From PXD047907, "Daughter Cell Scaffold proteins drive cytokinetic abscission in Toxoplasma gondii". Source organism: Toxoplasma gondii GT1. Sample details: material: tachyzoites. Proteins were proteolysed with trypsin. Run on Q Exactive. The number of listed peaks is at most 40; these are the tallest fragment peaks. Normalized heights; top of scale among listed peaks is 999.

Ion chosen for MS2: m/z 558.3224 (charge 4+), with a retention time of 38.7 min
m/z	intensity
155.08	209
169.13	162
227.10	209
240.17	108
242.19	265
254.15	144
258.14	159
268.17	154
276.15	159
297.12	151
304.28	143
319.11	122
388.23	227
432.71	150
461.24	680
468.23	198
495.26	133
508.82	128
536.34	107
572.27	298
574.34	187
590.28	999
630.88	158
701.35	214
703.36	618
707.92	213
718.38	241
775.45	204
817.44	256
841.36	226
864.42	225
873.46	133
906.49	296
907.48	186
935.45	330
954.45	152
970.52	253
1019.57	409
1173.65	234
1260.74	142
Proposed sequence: LKPVILSHQMLPGLLEGQEK (0.99)
Elemental formula: C101H172N26O28S
Calculated mass: 2229.2555 Da
Mass error: +2.2 ppm
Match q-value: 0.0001
Species: Toxoplasma gondii
Measured neutral mass: 2229.260 Da
Stretches of unproven order: L1-K2, P3-Q9, G17-Q18, E19-K20
Explained peaks: internal PG 155.08; b2 242.19; y2-H2O 258.14; internal LPG 268.17; y2 276.15; y4 461.24; b9^2 508.82; y5-H2O 572.27; b10^2 574.34; y5 590.28; b11^2 630.88; y6 703.36; b13^2 707.92; y8 873.46; y9 970.52; b11 1260.74